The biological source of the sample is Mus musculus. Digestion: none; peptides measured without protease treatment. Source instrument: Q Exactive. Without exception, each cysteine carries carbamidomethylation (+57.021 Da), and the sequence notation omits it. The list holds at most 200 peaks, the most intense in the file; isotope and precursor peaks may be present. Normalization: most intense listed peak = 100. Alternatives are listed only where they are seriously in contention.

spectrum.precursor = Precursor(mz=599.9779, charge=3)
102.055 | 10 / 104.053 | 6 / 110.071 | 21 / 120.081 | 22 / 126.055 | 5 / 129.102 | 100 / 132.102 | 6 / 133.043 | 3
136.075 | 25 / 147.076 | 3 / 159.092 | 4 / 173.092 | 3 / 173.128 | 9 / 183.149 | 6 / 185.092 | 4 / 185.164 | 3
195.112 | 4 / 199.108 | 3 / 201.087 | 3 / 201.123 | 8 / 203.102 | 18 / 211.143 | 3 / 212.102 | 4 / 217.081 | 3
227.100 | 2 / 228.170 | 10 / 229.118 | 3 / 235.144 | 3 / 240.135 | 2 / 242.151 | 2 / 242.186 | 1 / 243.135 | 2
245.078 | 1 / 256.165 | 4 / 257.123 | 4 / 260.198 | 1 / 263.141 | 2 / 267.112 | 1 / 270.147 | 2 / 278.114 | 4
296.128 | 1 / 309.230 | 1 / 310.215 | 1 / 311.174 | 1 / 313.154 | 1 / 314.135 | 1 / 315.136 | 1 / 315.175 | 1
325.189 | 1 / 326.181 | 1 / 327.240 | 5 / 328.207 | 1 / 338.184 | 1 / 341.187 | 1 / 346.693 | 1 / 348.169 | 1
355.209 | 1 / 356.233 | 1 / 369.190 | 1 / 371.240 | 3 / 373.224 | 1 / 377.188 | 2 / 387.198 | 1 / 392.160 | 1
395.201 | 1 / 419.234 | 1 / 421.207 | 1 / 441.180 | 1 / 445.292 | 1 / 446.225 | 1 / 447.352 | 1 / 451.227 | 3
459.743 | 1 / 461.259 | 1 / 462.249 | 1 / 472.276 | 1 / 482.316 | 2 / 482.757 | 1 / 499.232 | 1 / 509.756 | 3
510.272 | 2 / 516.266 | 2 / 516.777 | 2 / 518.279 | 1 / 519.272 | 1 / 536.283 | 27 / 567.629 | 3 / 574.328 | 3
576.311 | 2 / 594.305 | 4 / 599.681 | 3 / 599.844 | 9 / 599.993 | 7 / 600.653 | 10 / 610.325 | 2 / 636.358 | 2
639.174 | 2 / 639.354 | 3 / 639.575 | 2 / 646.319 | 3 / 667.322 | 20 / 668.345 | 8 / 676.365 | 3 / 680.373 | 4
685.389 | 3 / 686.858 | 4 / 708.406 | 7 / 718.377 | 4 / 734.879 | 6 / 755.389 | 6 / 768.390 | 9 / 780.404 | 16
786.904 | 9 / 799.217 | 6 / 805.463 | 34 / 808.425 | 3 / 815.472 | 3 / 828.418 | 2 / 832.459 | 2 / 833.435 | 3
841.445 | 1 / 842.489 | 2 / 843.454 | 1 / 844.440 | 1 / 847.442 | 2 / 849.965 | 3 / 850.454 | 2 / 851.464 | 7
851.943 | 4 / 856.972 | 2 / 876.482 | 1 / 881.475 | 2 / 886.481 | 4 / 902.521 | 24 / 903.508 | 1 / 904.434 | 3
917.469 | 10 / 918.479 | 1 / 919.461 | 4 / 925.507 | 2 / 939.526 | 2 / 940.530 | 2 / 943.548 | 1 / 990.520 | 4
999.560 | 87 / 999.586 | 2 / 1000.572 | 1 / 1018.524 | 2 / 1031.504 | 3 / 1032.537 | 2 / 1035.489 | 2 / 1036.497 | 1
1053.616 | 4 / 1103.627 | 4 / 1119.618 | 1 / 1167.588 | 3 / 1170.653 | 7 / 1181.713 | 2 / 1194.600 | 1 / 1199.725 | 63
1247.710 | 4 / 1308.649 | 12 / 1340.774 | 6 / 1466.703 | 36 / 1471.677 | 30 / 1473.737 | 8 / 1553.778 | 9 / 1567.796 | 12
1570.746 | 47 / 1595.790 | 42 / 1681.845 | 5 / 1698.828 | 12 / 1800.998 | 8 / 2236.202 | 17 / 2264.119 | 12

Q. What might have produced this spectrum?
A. VKVYNYNHLMPTRY
P(correct): 99%

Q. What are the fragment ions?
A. 104.053 (imm(M)) | 110.071 (imm(H)) | 136.075 (imm(Y)) | 211.143 (b2-NH3) | 228.170 (b2) | 309.230 (b3-H2O) | 310.215 (b3-NH3) | 327.240 (b3) | 338.184 (y2) | 355.209 (int(PTR)) | 509.756 (b8++) | 516.266 (y8++) | 518.279 (y4-H2O) | 536.283 (y4) | 594.305 (precursor-NH3+++) | 667.322 (y5) | 780.404 (y6) | 917.469 (y7) | 918.479 (y7 13C) | 990.520 (a8) | 1018.524 (b8) | 1031.504 (y8) | 1471.677 (y11) | 1570.746 (y12) | 1698.828 (y13)

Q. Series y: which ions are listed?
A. y2, y4, y5, y6, y7, y8, y11, y12 and y13.